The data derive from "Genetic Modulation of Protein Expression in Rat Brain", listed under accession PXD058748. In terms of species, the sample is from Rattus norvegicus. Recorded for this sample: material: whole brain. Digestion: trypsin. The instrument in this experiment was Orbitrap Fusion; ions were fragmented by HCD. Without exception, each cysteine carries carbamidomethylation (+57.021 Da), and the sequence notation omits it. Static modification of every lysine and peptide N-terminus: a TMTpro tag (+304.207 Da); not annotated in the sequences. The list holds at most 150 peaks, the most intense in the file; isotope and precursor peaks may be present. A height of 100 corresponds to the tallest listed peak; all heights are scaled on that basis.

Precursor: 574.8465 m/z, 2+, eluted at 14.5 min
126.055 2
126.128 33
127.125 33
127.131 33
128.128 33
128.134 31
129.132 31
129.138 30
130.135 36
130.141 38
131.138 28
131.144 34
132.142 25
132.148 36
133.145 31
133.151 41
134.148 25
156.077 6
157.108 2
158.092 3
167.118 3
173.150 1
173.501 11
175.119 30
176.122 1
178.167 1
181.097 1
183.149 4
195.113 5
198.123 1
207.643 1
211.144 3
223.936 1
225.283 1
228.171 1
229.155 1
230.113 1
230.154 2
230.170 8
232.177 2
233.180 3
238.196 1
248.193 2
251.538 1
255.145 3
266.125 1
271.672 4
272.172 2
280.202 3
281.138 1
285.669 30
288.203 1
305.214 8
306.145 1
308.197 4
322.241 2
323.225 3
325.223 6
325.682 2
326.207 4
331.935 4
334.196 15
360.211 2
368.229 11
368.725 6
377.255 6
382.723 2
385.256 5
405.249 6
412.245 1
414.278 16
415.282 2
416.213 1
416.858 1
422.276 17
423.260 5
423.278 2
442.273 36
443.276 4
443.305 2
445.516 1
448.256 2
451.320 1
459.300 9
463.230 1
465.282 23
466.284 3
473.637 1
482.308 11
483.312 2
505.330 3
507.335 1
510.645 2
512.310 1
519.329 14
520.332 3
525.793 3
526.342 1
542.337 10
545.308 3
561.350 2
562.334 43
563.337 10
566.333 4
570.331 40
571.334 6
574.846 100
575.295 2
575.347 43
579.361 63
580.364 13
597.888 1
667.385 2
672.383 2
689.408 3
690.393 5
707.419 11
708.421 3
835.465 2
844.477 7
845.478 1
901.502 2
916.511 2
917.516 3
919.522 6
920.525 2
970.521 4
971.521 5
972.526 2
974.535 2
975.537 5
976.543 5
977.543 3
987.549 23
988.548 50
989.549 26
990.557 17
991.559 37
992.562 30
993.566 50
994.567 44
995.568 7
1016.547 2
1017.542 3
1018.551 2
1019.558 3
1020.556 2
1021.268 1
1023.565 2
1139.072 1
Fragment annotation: 175.119 [y1], 288.203 [y2], 385.256 [y3], 482.308 [y4], 579.361 [y5], 707.419 [y6], 442.273 [b1], 570.331 [b2], 667.385 [b3], 382.723 [b4 2+], 157.108 [y1-H2O], 158.092 [y1-NH3], 368.229 [y3-NH3], 465.282 [y4-NH3], 562.334 [y5-NH3], 690.393 [y6-NH3], 414.278 [a1], 542.337 [a2], 566.333 [p-NH3 2+], 574.846 [p 2+], 167.118 [int. PP-CO], 183.149 [int. PI-CO], 195.113 [int. PP], 211.144 [int. PI], 308.197 [int. PPI], 405.249 [int. PPPI], 305.214 [cleaved tag], 126.128 [reporter ion], 127.125 [reporter ion], 127.131 [reporter ion], 128.128 [reporter ion], 128.134 [reporter ion], 129.132 [reporter ion], 129.138 [reporter ion], 130.135 [reporter ion], 130.141 [reporter ion], 131.138 [reporter ion], 131.144 [reporter ion], 132.142 [reporter ion], 132.148 [reporter ion], 133.145 [reporter ion], 133.151 [reporter ion], 134.148 [reporter ion], 176.122 [y1 isotope], 415.282 [a1 isotope], 443.276 [b1 isotope], 466.284 [y4-NH3 isotope], 483.312 [y4 isotope], 563.337 [y5-NH3 isotope], 571.334 [b2 isotope], 575.347 [p 2+ isotope], 580.364 [y5 isotope], 708.421 [y6 isotope]
First choice: HQPPPIR, very strong, 98%
Calculated monoisotopic mass: 1147.6787 Da
Precursor mass error: -0.2 ppm
Intensity explained: 65%
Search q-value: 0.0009
Source protein: Dihydropyrimidinase-related protein 1 (Crmp1, Q62950)
Location: 526-532
Species: Rattus norvegicus
Residues the ladder does not order: none